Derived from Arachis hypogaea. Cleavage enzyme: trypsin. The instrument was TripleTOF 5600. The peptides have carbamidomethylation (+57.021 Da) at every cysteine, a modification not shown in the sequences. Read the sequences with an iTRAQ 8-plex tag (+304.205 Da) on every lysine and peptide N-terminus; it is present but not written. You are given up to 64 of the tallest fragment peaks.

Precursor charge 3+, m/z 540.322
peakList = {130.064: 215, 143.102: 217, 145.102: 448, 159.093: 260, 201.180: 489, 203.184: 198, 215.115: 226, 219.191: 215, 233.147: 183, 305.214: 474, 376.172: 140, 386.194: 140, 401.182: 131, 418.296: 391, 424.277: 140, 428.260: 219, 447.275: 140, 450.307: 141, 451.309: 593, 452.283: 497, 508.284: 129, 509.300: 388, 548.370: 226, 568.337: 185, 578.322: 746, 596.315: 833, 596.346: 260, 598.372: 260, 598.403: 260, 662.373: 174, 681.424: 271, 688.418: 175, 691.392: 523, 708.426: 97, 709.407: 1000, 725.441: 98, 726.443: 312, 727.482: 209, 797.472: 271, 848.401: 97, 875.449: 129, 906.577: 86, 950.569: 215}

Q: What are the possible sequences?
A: FGSIIAGAFK (0.99)

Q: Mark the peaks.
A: 305.214 is whole tag, 447.275 is y6-NH3^2+, 452.283 is b1, 509.300 is b2, 568.337 is a3, 578.322 is b3-H2O, 596.346 is b3, 681.424 is a4, 709.407 is b4, 726.443 is y4, 797.472 is y5, 950.569 is b7

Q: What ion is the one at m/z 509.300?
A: Peak m/z 509.300 -> b2: the first 2 residues (FG), charge 1+.

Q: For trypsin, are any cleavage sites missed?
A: None.

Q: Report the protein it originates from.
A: Protoporphyrinogen oxidase (Ahy_A06g029791, A0A445CUA1), residues 212 to 221.